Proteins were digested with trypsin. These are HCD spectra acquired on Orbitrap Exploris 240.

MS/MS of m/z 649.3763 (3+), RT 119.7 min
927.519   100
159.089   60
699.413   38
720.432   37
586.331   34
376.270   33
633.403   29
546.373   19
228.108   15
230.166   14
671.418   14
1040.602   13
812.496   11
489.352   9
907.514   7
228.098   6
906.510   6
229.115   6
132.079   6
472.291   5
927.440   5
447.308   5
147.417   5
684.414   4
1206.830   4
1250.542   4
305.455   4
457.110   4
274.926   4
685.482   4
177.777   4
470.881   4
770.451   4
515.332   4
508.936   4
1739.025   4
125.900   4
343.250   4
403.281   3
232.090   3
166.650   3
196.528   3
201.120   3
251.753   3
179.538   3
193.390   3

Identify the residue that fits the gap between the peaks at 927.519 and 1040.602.
The two peaks differ by 113.083; this matches leucine or isoleucine (L/I), residue mass 113.084.

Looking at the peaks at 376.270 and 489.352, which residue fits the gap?
Gap 113.082: leucine or isoleucine (L/I), residue mass 113.084.

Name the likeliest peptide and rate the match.
1. (tmt)-LENILDIWSSGLK(tmt) (99%)

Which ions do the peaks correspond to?
m/z 159.089: immonium W
m/z 201.120: LD-CO internal
m/z 229.115: LD internal
m/z 230.166: whole tag
m/z 232.090: SSG internal
m/z 343.250: b1
m/z 376.270: y1
m/z 472.291: b2
m/z 489.352: y2
m/z 546.373: y3
m/z 586.331: b3
m/z 633.403: y4
m/z 671.418: a4
m/z 699.413: b4
m/z 720.432: y5
m/z 812.496: b5
m/z 906.510: y6
m/z 907.514: y6 iso1
m/z 927.519: b6
m/z 1040.602: b7

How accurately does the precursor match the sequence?
Theoretical m/z = 649.3836, thus error = -11.3 ppm.